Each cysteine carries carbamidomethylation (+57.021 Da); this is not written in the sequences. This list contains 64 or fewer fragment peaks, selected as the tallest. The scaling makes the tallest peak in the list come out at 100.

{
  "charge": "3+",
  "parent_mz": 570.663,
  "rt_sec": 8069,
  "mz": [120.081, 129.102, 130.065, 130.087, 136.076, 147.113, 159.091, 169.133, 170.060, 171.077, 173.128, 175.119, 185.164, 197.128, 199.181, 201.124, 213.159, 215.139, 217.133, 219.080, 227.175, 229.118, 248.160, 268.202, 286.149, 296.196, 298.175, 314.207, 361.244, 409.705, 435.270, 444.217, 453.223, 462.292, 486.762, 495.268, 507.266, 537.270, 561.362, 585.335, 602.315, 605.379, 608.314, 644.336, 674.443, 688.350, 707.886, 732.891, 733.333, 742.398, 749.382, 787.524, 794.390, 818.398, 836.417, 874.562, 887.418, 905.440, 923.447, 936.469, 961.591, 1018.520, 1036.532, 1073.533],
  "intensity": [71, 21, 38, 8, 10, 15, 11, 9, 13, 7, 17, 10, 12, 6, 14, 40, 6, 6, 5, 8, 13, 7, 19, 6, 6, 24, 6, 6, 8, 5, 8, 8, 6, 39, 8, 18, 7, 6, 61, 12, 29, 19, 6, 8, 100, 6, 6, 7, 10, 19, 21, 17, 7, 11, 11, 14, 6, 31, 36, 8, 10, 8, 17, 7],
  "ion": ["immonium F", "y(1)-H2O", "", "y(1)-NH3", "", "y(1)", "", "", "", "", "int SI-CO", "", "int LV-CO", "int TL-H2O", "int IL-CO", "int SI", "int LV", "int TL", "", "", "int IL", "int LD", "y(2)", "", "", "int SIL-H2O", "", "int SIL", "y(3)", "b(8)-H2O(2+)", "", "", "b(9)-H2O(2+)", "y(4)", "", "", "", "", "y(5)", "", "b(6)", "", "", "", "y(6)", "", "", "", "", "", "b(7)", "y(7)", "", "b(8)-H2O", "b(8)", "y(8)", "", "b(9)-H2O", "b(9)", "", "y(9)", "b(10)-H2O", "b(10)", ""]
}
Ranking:
1. KLDTSGFSSILVTLTK | confident, 99%
Mods: none; Elemental formula: C77H132N18O25; Theoretical neutral mass: 1708.9611 Da; Bonds covered: 10 of 15; Protein's organism: Homo sapiens; Observed mass: 1708.967 Da

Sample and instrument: Organism: Homo sapiens. The peptide ions were fragmented by HCD.